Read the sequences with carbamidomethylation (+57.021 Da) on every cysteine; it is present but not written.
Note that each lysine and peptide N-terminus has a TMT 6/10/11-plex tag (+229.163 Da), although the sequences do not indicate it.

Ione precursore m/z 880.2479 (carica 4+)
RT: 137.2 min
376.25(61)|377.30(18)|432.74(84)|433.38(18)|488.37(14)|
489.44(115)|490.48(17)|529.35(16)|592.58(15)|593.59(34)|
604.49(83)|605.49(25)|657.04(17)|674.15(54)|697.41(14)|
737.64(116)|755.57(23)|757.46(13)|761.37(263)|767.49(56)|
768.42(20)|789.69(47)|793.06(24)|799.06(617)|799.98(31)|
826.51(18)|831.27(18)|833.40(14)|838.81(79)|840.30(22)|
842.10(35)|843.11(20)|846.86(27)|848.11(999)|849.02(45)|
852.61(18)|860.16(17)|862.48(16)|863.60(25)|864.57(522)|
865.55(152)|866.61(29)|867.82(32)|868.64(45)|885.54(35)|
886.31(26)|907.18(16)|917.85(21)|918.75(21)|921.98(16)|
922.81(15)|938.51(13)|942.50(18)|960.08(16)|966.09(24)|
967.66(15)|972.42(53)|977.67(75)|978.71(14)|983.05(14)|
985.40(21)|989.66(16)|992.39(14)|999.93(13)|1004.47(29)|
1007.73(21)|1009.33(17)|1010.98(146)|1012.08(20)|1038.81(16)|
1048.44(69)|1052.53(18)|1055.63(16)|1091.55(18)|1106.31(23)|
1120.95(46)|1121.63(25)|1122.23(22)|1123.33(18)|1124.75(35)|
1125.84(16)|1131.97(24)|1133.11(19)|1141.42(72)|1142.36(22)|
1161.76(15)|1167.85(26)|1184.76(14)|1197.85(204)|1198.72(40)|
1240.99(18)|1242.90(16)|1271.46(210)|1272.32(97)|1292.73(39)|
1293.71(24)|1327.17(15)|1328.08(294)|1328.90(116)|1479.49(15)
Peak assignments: y1 at 376.25, y1 isotope at 377.30, y5^2 at 432.74, y2 at 489.44, y2 isotope at 490.48, b7^2 at 593.59, y3 at 604.49, y3 isotope at 605.49, b16^3 at 737.64, b17^3 at 761.37, y4 at 767.49, y4 isotope at 768.42, b18^3 at 799.06, b19^3 at 848.11, y5 at 864.57, y5 isotope at 865.55, y6 at 977.67, y6 isotope at 978.71, b23^3 at 1010.98, y7 at 1124.75, y7 isotope at 1125.84, b17^2 at 1141.42, b18^2 at 1197.85, b19^2 at 1271.46, b20^2 at 1328.08
Suggested sequence: NMGKPAQPALSREELEALFLPYDLK
Estimated confidence: very high
Alternatives: n/a
Modifications: only the fixed ones | Molecular formula: C152[13C]12H264N35[15N]3O44S | Calculated monoisotopic mass: 3516.9623 Da | Share of listed intensity explained: 68% | Bond coverage: 10 of 24 | Observed mass: 3516.962 Da | Residues the ladder does not order: N1-Q7, P8-E16

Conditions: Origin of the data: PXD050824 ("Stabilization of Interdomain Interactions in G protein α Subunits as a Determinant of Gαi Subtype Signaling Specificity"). Organism: Homo sapiens. On-bead tryptic digestion of proximity-labeled proteins, TMT 11-plex labeling, high-pH reversed-phase fractionation into eight fractions; nanoLC C18 50 cm, Orbitrap Fusion with multinotch SPS-MS3 quantitation. The proteins were cleaved with trypsin. The fragmentation method was CID, and the measurements were made on Orbitrap Fusion. Fragment m/z values are accurate only to about 0.5.